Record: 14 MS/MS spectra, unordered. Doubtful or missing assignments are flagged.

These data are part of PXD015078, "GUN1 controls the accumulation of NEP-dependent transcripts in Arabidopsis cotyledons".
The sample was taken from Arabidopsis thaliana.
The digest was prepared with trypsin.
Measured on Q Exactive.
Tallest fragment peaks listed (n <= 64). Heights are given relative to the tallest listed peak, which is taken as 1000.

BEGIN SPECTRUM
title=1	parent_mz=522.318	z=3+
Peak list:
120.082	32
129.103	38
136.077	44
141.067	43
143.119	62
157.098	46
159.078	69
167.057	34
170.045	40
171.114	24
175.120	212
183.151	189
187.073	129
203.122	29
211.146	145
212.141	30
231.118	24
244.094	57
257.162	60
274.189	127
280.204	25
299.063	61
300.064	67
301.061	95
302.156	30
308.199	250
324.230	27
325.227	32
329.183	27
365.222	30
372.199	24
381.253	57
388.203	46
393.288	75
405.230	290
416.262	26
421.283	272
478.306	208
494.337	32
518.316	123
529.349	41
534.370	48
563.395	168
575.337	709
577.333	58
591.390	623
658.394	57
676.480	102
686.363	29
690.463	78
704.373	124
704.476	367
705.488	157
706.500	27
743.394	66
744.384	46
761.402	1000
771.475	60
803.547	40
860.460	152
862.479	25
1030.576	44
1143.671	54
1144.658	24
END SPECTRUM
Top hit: IPPIIGIVGEGLMVR selected as M+1
Confidence: near certain
Other possibilities: none
Annotation: internal VG-28 (129.103), internal IG-28 (143.119), internal VG (157.098), internal GE-28 (159.078), internal IG (171.114), y1 (175.120), a2 (183.151), internal GE (187.073), y3(2+) (203.122), b2 (211.146), internal MV (231.118), internal GEG (244.094), y2-17 (257.162), y2 (274.189), a3 (280.204), internal GLM (302.156), b3 (308.199), internal PII (324.230), y7-18(2+) (372.199), internal PIIG (381.253), y3-17 (388.203), a4 (393.288), y3 (405.230), b4 (421.283), internal PPIIG (478.306), internal PIIGI (494.337), y4 (518.316), b5 (534.370), a6 (563.395), y5 (575.337), b6 (591.390), a7 (676.480), y6-18 (686.363), y6 (704.373), b7 (704.476), y7-18 (743.394), y7 (761.402), b8 (803.547), y10 (1030.576), y11 (1143.671)

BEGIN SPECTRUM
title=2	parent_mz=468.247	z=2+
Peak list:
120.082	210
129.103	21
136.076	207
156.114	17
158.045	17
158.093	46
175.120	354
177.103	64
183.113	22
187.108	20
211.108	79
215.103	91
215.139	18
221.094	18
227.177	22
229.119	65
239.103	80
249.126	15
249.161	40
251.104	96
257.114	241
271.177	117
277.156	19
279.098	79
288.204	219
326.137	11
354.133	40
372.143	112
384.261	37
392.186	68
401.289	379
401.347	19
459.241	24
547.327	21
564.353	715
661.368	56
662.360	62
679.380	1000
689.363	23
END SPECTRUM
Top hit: [+27.9949]-EVDYLLR
Confidence: toss-up
Other possibilities: [+27.9949]-EVDYLIR (toss-up)
Annotation (top candidate): Imm-Y (136.076), b1 (158.045), y1-17 (158.093), y1 (175.120), internal VD-28 (187.108), internal VD (215.103), internal LL (227.177), a2 (229.119), b2-18 (239.103), internal YL-28 (249.161), internal DY-28 (251.104), b2 (257.114), y2-17 (271.177), internal YL (277.156), internal DY (279.098), y2 (288.204), b3-18 (354.133), b3 (372.143), y3-17 (384.261), internal DYL (392.186), y3 (401.289), prec-18(2+) (459.241), y4-17 (547.327), y4 (564.353), y5-18 (661.368), y5-17 (662.360), y5 (679.380)

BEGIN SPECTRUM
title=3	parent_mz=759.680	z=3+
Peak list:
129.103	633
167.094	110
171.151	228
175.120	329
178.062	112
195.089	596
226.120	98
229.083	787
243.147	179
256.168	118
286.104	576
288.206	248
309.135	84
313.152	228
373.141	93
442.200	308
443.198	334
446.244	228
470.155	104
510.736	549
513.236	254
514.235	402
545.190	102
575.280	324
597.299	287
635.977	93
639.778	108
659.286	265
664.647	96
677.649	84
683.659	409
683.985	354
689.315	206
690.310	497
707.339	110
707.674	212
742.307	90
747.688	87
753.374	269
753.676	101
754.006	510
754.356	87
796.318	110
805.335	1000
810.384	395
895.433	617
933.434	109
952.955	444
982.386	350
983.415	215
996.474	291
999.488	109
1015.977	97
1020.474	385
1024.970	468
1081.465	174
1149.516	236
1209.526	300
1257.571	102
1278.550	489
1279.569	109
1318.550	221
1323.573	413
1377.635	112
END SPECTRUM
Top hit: [+27.9949]-EAGSDGINKVEESKDDEEAAR
Confidence: very likely
Other possibilities: none
Annotation: y1 (175.120), b2 (229.083), internal NK (243.147), b3 (286.104), b4 (373.141), b9-17(2+) (442.200), y4 (446.244), b5-18 (470.155), y9(2+) (510.736), b6 (545.190), y5 (575.280), y11(2+) (639.778), y18(3+) (664.647), y19(3+) (683.659), y12(2+) (689.315), y6 (690.310), y20(3+) (707.339), y20(3+) isotope (707.674), y13(2+) (753.374), prec-18(3+) (753.676), prec-17(3+) (754.006), y7 (805.335), y14(2+) (810.384), y16(2+) (895.433), y8 (933.434), y17(2+) (952.955), y18(2+) (996.474), b10 (999.488), y19-18(2+) (1015.977), y9 (1020.474), y19(2+) (1024.970), y10 (1149.516), b12 (1257.571), y11 (1278.550), y12 (1377.635)

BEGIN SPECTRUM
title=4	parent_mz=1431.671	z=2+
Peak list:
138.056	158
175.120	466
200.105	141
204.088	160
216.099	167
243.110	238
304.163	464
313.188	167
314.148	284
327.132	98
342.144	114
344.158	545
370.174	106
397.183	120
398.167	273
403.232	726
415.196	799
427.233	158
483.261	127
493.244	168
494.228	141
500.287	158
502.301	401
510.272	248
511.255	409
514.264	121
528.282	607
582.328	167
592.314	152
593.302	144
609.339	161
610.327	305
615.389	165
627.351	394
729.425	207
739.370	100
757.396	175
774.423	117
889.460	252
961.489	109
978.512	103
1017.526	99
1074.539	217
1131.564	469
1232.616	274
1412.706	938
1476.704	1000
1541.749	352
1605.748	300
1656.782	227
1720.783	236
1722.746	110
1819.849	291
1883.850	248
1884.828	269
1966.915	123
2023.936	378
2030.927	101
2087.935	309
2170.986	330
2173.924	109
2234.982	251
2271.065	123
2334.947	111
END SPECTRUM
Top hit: TNQALVFGFYDEPM[+15.9949]TGGQC[+57.0215]NLVVER selected as M+1
Confidence: near certain
Other possibilities: none
Annotation: y1 (175.120), internal QA (200.105), b2 (216.099), internal NQ (243.110), y2 (304.163), internal QAL (313.188), internal NQA (314.148), b3-17 (327.132), b3 (344.158), b4-18 (397.183), b4-17 (398.167), y3 (403.232), b4 (415.196), internal NQAL (427.233), a5 (500.287), y4 (502.301), b5-18 (510.272), b5-17 (511.255), b5 (528.282), b6-18 (609.339), b6-17 (610.327), y5 (615.389), b6 (627.351), y6 (729.425), b7-17 (757.396), b7 (774.423), y7 (889.460), b9-17 (961.489), b9 (978.512), y8 (1017.526), y9 (1074.539), y10 (1131.564), y11 (1232.616), y13-64 (1412.706), y13 (1476.704), y14-64 (1541.749), y14 (1605.748), y15-64 (1656.782), y15 (1720.783), y16-64 (1819.849), y16 (1883.850), y17-64 (1966.915), y18-64 (2023.936), y17 (2030.927), y18 (2087.935), y19 (2234.982)

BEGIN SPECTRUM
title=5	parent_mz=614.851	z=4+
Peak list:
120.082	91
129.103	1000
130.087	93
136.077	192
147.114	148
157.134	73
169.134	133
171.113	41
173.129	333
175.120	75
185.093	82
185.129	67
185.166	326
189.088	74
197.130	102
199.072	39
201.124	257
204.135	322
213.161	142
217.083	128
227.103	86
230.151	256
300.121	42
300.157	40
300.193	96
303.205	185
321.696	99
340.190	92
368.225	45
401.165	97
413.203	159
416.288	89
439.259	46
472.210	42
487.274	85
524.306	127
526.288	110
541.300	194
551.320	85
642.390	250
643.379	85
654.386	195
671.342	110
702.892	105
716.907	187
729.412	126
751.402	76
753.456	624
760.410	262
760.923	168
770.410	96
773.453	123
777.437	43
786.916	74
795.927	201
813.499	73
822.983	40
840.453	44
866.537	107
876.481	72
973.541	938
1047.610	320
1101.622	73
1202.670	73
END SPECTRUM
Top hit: VLKPVSELADTTTKPFSPEIVGK
Confidence: near certain
Other possibilities: none
Annotation: Imm-F (120.082), y1-18 (129.103), y1-17 (130.087), y1 (147.114), internal LA-28 (157.134), internal PV-28 (169.134), internal SP (185.093), internal LA (185.129), a2 (185.166), internal SE-28 (189.088), internal PV (197.130), internal SE-18 (199.072), y2 (204.135), b2 (213.161), internal SE (217.083), internal PE (227.103), internal TK (230.151), internal LAD (300.157), y3 (303.205), y6(2+) (321.696), internal PEI (340.190), b7-18(2+) (368.225), internal PVSE (413.203), y4 (416.288), internal PEIV (439.259), y9(2+) (487.274), internal PVSEL (526.288), y10(2+) (551.320), y6 (642.390), internal PFSPEI (671.342), y13(2+) (702.892), y7 (729.412), y14-18(2+) (751.402), b7 (753.456), y14(2+) (760.410), y15-18(2+) (786.916), y15(2+) (795.927), b8 (866.537), y8 (876.481), y9 (973.541), y10 (1101.622), y11 (1202.670)

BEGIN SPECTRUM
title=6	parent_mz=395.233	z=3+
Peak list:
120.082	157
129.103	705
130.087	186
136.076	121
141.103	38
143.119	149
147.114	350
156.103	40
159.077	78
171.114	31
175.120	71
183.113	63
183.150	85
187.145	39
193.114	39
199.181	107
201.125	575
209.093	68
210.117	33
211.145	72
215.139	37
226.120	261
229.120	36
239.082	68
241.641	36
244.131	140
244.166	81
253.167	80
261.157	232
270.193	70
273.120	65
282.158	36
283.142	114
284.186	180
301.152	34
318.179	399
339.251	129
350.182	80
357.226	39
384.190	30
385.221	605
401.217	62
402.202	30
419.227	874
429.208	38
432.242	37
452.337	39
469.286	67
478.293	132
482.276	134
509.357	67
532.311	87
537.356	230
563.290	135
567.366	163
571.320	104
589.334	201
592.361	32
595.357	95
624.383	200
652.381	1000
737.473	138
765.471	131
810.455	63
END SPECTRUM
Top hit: DLRPLGLTGNK
Confidence: near certain
Other possibilities: none
Annotation: y1-18 (129.103), y1-17 (130.087), internal LG-28 (143.119), y1 (147.114), internal TG (159.077), internal LG (171.114), internal PL-28 (183.150), internal LT-28 (187.145), b3(2+) (193.114), a2 (201.125), y4(2+) (210.117), internal PL (211.145), internal LT (215.139), b2 (229.120), b4(2+) (241.641), y2-17 (244.131), y2 (261.157), internal LR (270.193), internal TGN (273.120), y3-17 (301.152), y3 (318.179), a3 (357.226), b3 (385.221), y4-18 (401.217), y4-17 (402.202), y4 (419.227), y9-18(2+) (469.286), y9(2+) (478.293), b4 (482.276), y5 (532.311), a5 (567.366), y6-18 (571.320), y6 (589.334), b5 (595.357), a6 (624.383), b6 (652.381), a7 (737.473), b7 (765.471)

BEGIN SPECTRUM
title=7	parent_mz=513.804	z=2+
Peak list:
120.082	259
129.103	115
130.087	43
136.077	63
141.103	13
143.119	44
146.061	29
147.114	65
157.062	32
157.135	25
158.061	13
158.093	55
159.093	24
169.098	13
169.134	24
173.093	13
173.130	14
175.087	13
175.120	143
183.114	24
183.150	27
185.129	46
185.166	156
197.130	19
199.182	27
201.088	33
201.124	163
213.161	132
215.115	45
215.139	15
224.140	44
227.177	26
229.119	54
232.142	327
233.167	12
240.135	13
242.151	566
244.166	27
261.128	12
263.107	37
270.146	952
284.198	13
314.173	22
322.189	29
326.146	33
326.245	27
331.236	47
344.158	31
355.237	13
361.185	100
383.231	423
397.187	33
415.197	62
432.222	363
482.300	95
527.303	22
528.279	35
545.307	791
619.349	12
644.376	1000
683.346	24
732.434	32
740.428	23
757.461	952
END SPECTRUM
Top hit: [+27.9949]-AGIIVLAEGR
Confidence: very likely
Other possibilities: none
Annotation: b2 (157.062), internal LA-28 (157.135), y1-17 (158.093), internal AE-28 (173.093), y1 (175.120), internal LA (185.129), internal IV-28 (185.166), internal II-28 (199.182), internal AE (201.088), internal IV (213.161), y2-17 (215.115), internal II (227.177), y2 (232.142), a3 (242.151), b3 (270.146), internal GII (284.198), internal LAE (314.173), internal IIV (326.245), y3-17 (344.158), a4 (355.237), y3 (361.185), b4 (383.231), y4-17 (415.197), y4 (432.222), b5 (482.300), y5-17 (528.279), y5 (545.307), y6 (644.376), y7-17 (740.428), y7 (757.461)

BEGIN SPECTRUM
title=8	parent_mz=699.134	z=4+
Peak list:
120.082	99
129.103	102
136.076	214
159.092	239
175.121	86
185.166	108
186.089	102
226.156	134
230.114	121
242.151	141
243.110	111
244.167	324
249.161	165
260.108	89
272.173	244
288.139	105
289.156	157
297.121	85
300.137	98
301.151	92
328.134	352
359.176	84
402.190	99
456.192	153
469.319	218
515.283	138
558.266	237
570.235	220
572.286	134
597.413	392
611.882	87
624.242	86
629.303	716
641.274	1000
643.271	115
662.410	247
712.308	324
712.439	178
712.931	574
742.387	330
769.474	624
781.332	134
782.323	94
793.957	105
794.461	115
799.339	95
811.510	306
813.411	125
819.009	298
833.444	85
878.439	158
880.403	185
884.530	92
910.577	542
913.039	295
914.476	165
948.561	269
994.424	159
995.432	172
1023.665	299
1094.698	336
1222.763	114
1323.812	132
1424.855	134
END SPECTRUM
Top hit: C[+39.9949]ALQNAASVAGMVLTTQAIVVDKPKPK
Confidence: likely
Other possibilities: none
Annotation: y1-18 (129.103), internal NA (186.089), y2-18 (226.156), internal TQ (230.114), internal LQ (242.151), internal QN (243.110), y2 (244.167), internal AGM (260.108), internal GMV (288.139), a3 (300.137), internal TQA (301.151), b3 (328.134), internal VAGM (359.176), b4 (456.192), y4 (469.319), b5 (570.235), y5 (597.413), y11(2+) (611.882), b6-17 (624.242), b6 (641.274), y12(2+) (662.410), b7 (712.308), y6 (712.439), y13(2+) (712.931), y14(2+) (769.474), b8-18 (781.332), b8-17 (782.323), b8 (799.339), y7 (811.510), y15(2+) (819.009), b9-18 (880.403), y16(2+) (884.530), y8 (910.577), y17(2+) (913.039), y18(2+) (948.561), y9 (1023.665), y10 (1094.698), y11 (1222.763), y12 (1323.812), y13 (1424.855)

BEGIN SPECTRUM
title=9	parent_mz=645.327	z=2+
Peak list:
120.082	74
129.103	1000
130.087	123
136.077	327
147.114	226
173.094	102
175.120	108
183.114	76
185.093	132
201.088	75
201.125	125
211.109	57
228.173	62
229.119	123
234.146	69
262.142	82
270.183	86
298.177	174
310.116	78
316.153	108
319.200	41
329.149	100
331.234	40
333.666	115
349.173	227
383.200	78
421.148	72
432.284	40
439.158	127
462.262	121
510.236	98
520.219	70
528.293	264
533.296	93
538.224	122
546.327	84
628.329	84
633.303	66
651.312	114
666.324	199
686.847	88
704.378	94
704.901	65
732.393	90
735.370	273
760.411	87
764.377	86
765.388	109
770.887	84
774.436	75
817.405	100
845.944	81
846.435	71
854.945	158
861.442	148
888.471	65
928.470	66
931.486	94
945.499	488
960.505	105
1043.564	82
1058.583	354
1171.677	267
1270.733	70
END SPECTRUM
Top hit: AEQVEADSAQLK selected as M+1
Confidence: very likely
Other possibilities: none
Annotation: y1-18 (129.103), y1-17 (130.087), y1 (147.114), a2 (173.094), b2 (201.088), b3 (329.149), y5 (546.327), y7 (732.393), y8 (861.442), y9 (960.505)

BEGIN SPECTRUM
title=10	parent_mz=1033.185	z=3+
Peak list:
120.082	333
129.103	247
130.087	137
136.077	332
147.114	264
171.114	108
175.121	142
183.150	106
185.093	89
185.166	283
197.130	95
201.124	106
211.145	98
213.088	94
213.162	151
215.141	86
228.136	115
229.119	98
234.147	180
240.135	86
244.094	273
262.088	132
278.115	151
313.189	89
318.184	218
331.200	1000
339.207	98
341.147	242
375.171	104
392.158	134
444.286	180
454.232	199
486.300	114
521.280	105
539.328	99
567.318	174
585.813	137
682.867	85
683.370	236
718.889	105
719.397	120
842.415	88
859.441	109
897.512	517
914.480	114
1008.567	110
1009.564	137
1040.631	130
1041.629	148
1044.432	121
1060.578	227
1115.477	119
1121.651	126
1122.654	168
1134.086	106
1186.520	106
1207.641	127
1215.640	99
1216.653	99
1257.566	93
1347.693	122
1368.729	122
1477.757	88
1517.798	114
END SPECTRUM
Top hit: YNNLSATILIDQGENDQFYPDQLLPSK selected as M+1
Confidence: very likely
Other possibilities: none
Annotation: Imm-F (120.082), y1-18 (129.103), y1-17 (130.087), Imm-Y (136.077), y1 (147.114), y2 (234.147), b2 (278.115), y3-18 (313.189), y3 (331.200), internal PDQ (341.147), b3 (392.158), y4 (444.286), internal PDQL (454.232), internal PDQLL (567.318), b8-18 (859.441), y8 (897.512), y9 (1060.578), y10 (1207.641)

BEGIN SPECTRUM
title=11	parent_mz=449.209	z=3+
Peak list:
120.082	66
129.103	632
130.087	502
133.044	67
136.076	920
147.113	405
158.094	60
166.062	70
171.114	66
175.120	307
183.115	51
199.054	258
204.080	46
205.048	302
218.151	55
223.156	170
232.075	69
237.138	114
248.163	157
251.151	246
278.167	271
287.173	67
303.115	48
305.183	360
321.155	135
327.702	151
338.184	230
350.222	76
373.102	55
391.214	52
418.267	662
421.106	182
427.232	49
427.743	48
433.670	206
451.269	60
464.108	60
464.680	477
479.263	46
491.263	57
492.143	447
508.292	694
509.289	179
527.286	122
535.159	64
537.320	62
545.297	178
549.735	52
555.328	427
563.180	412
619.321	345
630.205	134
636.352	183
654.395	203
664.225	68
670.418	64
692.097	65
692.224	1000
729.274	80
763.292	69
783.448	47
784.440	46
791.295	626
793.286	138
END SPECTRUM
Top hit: no reliable match

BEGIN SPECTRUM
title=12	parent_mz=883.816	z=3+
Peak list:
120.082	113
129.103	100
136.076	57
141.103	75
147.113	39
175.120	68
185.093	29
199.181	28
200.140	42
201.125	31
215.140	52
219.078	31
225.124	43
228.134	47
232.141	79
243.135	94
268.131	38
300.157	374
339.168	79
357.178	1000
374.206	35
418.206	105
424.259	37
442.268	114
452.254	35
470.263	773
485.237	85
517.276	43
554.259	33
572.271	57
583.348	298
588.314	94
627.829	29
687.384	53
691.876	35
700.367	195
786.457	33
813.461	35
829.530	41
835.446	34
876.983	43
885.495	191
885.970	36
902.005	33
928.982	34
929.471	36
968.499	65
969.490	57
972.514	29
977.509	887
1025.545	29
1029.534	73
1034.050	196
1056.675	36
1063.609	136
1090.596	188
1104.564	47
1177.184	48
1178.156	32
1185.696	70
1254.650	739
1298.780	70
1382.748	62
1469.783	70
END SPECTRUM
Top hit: [+27.9949]-TLGGILLPSTAQSKPQGGEVVAVGEGR
Confidence: very likely
Other possibilities: none
Annotation: y1 (175.120), internal PS (185.093), a2 (215.140), b2-18 (225.124), internal LGG (228.134), y2 (232.141), b2 (243.135), b3 (300.157), b4-18 (339.168), b4 (357.178), y4 (418.206), a5 (442.268), b5-18 (452.254), b5 (470.263), internal PSTAQ (485.237), y5 (517.276), internal PSTAQS (572.271), b6 (583.348), y6 (588.314), y13(2+) (627.829), y7 (687.384), y14(2+) (691.876), y8 (786.457), y19(2+) (928.982), y20-18(2+) (968.499), y10 (972.514), y20(2+) (977.509), y21-17(2+) (1025.545), y11 (1029.534), y21(2+) (1034.050), y22(2+) (1090.596), y13 (1254.650), y14 (1382.748), y15 (1469.783)

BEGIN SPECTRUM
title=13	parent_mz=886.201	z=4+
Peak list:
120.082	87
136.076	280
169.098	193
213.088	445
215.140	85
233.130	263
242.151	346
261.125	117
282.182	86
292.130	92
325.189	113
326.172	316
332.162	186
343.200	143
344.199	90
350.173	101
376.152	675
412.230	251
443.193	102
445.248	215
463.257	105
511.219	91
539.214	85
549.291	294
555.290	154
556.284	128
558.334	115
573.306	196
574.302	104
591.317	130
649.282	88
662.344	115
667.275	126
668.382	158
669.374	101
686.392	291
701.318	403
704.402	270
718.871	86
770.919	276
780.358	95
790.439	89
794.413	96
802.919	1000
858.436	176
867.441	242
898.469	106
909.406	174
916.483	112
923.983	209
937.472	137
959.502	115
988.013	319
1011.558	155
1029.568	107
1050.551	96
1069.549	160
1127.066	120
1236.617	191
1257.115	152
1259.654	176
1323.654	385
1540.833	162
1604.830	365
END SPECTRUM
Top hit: IQTFTLPDLPYDYGALEPAISGEIM[+15.9949]QIHHQK
Confidence: near certain
Other possibilities: none
Annotation: Imm-F (120.082), Imm-Y (136.076), internal PA (169.098), internal PD (213.088), internal TL (215.140), internal PY-28 (233.130), b2 (242.151), internal PY (261.125), internal PAI (282.182), internal YGA (292.130), b3-18 (325.189), b3-17 (326.172), internal TFT-18 (332.162), b3 (343.200), internal TFT (350.173), internal PYD (376.152), y3 (412.230), internal TFTL (463.257), internal PYDY (539.214), y4 (549.291), b5-18 (573.306), b5 (591.317), internal PYDYGA (667.275), b6-18 (686.392), internal PDLPYD (701.318), b6 (704.402), y12(2+) (718.871), y14-64(2+) (770.919), y6 (790.439), y14-17(2+) (794.413), y14(2+) (802.919), y15-18(2+) (858.436), y15(2+) (867.441), b8-18 (898.469), b8 (916.483), y16(2+) (923.983), y7 (937.472), y17(2+) (959.502), y18(2+) (988.013), b9-18 (1011.558), b9 (1029.568), y8 (1050.551), y19(2+) (1069.549), y20(2+) (1127.066), y10 (1236.617), y22(2+) (1257.115), y11-64 (1259.654), y11 (1323.654), y14-64 (1540.833), y14 (1604.830)

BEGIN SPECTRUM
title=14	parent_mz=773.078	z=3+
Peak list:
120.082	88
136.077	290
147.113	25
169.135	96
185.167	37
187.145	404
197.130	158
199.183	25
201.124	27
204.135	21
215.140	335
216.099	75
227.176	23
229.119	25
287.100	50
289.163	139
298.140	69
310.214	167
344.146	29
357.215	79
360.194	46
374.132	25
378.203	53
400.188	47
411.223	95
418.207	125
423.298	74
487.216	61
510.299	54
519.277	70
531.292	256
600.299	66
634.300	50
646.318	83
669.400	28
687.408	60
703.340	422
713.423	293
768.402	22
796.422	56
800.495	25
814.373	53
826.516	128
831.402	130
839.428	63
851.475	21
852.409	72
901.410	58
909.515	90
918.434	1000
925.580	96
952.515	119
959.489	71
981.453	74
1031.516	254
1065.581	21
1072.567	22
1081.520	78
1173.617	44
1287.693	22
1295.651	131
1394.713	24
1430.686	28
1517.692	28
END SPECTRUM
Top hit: TLYPVLLSN[+0.9840]GNLISQGDIEGGR
Confidence: likely
Other possibilities: TLYPVLLSNGN[+0.9840]LISQGDIEGGR (long shot)
Annotation (top candidate): Imm-Y (136.077), a2 (187.145), b2-18 (197.130), internal LL-28 (199.183), internal LS (201.124), b2 (215.140), internal SQ (216.099), internal LL (227.176), internal DI (229.119), internal N[+0.9840]GN (287.100), y3 (289.163), internal PVL (310.214), b3-18 (360.194), internal SN[+0.9840]GN (374.132), b3 (378.203), y4 (418.207), internal PVLL (423.298), y5 (531.292), y6 (646.318), b6-18 (669.400), b6 (687.408), y7 (703.340), b7 (800.495), y8-17 (814.373), y8 (831.402), y9-17 (901.410), y9 (918.434), y10 (1031.516), b11 (1173.617), y14 (1430.686)